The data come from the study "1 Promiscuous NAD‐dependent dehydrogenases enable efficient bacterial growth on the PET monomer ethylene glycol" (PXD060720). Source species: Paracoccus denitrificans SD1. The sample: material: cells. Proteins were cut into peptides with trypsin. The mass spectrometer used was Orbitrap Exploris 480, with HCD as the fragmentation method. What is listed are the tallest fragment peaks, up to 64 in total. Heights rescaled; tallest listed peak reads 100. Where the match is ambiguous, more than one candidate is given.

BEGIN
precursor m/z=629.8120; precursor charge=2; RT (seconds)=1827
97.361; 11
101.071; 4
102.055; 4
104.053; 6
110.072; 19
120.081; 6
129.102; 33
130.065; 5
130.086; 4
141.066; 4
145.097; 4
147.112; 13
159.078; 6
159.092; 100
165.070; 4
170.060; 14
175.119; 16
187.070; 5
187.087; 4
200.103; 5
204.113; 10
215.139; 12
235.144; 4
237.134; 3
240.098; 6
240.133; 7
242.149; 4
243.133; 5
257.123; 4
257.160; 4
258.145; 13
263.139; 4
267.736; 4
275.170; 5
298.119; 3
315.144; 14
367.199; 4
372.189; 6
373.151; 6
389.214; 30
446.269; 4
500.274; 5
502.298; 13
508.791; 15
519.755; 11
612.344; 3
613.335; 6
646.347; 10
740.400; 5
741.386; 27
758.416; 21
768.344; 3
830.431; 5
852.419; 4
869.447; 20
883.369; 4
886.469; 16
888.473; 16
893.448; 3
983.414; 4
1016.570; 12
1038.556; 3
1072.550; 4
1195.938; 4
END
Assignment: ADWQQQLNQK, probability 0.99
PTMs: none
Elemental formula: C54H83N17O18
Error: -0.6 ppm
Source protein: Extracellular solute-binding protein, family 1 (Pden_4943, A1BBV9)
Organism: Paracoccus denitrificans
Order not shown by the fragments: A1-D2
Peak identities:
147.112	y1
275.170	y2
389.214	y3
502.298	y4
758.416	y6
886.469	y7
1072.550	y8
187.070	b2
373.151	b3
129.102	y1-H2O
130.086	y1-NH3
257.160	y2-H2O
258.145	y2-NH3
372.189	y3-NH3
613.335	y5-NH3
741.386	y6-NH3
869.447	y7-NH3
159.078	a2
242.149	int. QL
257.123	int. QQ
315.144	int. WQ
101.071	Imm-Q
159.092	Imm-W